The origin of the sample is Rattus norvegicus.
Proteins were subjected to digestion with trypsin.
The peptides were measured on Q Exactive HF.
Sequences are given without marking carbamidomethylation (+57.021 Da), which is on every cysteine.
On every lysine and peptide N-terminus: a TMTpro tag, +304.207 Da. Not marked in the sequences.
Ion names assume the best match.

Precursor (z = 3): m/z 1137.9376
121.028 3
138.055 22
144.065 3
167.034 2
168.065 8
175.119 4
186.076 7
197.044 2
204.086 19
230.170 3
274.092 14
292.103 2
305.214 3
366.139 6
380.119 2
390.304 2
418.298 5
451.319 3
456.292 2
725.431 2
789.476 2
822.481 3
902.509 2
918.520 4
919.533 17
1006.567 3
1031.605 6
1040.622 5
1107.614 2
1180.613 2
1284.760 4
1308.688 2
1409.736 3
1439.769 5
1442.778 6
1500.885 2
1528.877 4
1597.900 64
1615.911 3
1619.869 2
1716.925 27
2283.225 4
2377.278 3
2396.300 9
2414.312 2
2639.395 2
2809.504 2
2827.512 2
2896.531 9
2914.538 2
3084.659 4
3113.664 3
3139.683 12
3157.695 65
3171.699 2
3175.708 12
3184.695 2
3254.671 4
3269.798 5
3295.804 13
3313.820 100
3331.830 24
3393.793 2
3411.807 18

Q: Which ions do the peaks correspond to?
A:
y1: 175.119
y4: 456.292
y7: 725.431
y8: 822.481
y9: 919.533
y10: 1006.567
y11: 1107.614
y13: 1308.688
y14: 1409.736
y16: 1619.869
y17: 1716.925
b1: 418.298
b5: 789.476
b6: 918.520
b7: 1031.605
b9: 1284.760
b11: 1528.877
y9-17: 902.509
y22-98: 2283.225
y23-98: 2396.300
y25-98: 2639.395
y27-98: 2809.504
y28-98: 2896.531
b12-98: 1597.900
b28-98: 3139.683
a1: 390.304
a11: 1500.885
p: 3411.807
cleaved tag: 305.214

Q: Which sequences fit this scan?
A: LSGINEIPRPFS[Phospho]PPITSNTSPPPTAPLAR - 99%

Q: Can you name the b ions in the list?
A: b1, b5, b6, b7, b9 and b11.